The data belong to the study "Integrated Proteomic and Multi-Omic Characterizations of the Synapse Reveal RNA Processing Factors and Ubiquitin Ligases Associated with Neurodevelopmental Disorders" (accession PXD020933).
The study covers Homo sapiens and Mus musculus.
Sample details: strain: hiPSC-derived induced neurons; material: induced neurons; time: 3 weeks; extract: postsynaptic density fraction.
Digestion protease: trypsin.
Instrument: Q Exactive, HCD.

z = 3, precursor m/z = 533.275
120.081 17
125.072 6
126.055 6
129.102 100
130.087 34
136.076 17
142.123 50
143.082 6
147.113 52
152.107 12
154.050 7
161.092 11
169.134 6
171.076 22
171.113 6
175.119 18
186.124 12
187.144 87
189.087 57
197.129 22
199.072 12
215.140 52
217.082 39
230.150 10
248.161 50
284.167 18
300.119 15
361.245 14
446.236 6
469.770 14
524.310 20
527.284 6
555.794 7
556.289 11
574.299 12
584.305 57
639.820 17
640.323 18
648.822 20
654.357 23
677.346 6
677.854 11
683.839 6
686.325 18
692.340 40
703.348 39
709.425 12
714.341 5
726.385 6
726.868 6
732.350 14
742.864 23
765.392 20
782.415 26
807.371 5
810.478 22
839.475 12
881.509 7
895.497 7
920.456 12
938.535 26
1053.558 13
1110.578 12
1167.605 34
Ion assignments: 147.113: y1 +K | 248.161: y2 +T | 361.245: y3 +I | 524.310: y4 +Y | 709.425: y5 +K(+57.02) | 810.478: y6 +T | 881.509: y7 +A | 938.535: y8 +G | 469.770: y8(2+) | 1053.558: y9 +D | 527.284: y9(2+) | 1110.578: y10 +G | 555.794: y10(2+) | 1167.605: y11 +G | 584.305: y11(2+) | 648.822: y12(2+) +E | 692.340: y13(2+) +S | 742.864: y14(2+) +T | 215.140: b2 +IT | 129.102: y1-18 | 130.087: y1-17 | 230.150: y2-18 | 639.820: y12-18(2+) | 683.839: y13-17(2+) | 197.129: b2-18 | 187.144: a2 | 161.092: internal TS-28 | 171.076: internal TS-18 | 189.087: internal TS | 199.072: internal SE-18 | 217.082: internal SE | 136.076: immonium Y | 640.323: y12-18(2+)+i
Candidates: {"ITSEGGDGATK(+57.02)YITK": "very likely"}
PTMs: carbamidomethylation on K11; Molecular formula: C68H112N18O26; Calculated mass: 1596.7995 Da; Share of listed intensity explained: 69%; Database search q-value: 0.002; Precursor neutral mass: 1596.803 Da